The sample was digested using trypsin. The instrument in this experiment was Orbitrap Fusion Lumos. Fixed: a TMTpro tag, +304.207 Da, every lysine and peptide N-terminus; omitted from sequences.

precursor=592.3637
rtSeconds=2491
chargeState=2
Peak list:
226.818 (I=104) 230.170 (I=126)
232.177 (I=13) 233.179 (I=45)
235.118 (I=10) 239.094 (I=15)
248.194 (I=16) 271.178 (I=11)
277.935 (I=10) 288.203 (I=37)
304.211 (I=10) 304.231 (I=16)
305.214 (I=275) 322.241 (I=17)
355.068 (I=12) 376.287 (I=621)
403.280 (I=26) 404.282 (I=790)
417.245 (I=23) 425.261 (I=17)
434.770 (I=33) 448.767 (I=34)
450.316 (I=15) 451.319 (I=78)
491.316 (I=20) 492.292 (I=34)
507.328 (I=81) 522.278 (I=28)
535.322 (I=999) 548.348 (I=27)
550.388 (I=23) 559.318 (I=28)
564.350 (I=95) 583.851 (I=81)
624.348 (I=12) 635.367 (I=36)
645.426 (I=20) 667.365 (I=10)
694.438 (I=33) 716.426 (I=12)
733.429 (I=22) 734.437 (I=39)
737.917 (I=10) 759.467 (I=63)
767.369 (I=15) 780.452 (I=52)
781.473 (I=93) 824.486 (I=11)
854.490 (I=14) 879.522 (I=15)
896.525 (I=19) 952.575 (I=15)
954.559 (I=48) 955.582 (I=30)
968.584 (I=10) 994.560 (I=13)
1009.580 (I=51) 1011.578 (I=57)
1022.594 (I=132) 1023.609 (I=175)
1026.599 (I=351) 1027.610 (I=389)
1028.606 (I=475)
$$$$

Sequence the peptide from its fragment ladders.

The 2+ precursor at m/z 592.3637 corresponds to a neutral mass of 1182.713 Da.

y ladder, starting at 19.018 for water plus a proton, read from the C-terminus:
y2 288.203: +269.185 = perhaps L/I + R (order unknown)
y3 425.261: +137.058 = H
y5 667.365: +242.104 = perhaps N + Q (order unknown)
y6 780.452: +113.087 = L/I
Gap between the last y ion and the whole peptide (MH+): 403.27 = V with the terminal +304.21

For the b series, read from the N-terminus and start from a proton (1.007):
b1 404.282: +403.275 = V with the terminal +304.21
b3 645.426: +241.144 = perhaps L/I + Q (order unknown)
b4 759.467: +114.041 = N
b5 896.525: +137.058 = H
Going from the last b ion to the whole peptide (MH+ minus water): 269.18 = perhaps L/I + R (order unknown)

b 645.426 plus y 667.365 differs from the neutral mass plus two protons by 128.06 = Q

Result: VLQNH[269.185 Da], incomplete where a mass is shown. Read L as L or I.

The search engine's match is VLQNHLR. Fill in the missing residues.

LR accounts for the 269.185 gap (calc. 269.185).
The peptide's calculated mass is 1182.716 Da.

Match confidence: 0.95
Fragment annotation: {"y2-NH3": 271.178, "y2": 288.203, "cleaved tag": 305.214, "a1": 376.287, "b1": 404.282, "y3": 425.261, "b5^2": 448.767, "y4-NH3": 522.278, "prec-NH3^2": 583.851, "b3": 645.426, "y5": 667.365, "b4": 759.467, "y6": 780.452, "b5": 896.525}